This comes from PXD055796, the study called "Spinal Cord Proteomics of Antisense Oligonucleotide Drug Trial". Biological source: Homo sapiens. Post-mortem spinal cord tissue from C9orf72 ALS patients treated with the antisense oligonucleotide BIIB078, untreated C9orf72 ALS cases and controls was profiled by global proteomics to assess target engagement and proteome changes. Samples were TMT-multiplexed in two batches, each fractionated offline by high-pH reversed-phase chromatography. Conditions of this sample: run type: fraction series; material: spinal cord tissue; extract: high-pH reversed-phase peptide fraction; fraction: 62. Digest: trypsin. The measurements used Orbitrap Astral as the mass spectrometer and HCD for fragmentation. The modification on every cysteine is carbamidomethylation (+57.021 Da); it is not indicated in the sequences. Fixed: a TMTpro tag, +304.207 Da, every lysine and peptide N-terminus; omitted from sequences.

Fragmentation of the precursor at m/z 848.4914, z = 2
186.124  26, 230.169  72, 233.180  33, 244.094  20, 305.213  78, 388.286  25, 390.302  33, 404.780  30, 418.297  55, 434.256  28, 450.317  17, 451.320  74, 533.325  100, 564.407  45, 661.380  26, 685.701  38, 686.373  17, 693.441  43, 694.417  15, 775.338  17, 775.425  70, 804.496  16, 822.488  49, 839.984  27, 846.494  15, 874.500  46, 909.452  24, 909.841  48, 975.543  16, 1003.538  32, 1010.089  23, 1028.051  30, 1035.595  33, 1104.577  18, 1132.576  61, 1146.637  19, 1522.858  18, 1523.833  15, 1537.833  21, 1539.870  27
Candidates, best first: {"IDQNVEELK": 0.99}
Calculated mass: 1694.9700 Da; Precursor mass error: -1.0 ppm; Backbone bonds with an ion: 8 of 8; Protein match: Apolipoprotein A-IV (APOA4, P06727); Species: Homo sapiens; Neutral mass: 1694.968 Da
Peak annotations: y1 451.32; y2 564.41; y3 693.44; y4 822.49; y6 1035.60; b1 418.30; b2 533.33; b3 661.38; b4 775.43; b5 874.50; b6 1003.54; b7 1132.58; y7-NH3 1146.64; a1 390.30; a5 846.49; a6 975.54; a7 1104.58; p-NH3(2+) 839.98; int(DQ) 244.09; whole tag 305.21